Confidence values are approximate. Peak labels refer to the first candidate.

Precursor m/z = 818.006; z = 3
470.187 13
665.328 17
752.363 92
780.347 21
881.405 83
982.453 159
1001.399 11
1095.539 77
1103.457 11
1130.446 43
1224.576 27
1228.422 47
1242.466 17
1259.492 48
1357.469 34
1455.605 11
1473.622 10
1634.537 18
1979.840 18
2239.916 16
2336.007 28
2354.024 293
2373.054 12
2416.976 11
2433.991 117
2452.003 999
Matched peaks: y5 (665.328), y6 (752.363), y7 (881.405), y8 (982.453), y9 (1095.539), y10 (1224.576), precursor (2452.003)
First choice: ETTC[+119.0041]SKESNEELTESC[+57.0215]ETKK - 35% or anything else - 65%

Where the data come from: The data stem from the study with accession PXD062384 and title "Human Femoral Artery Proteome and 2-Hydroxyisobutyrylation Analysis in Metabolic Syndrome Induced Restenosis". The specimen is from Homo sapiens. Digest: trypsin. MS used: timsTOF Pro. Processing: isotope clusters collapsed and converted to charge 1; other peaks left as measured.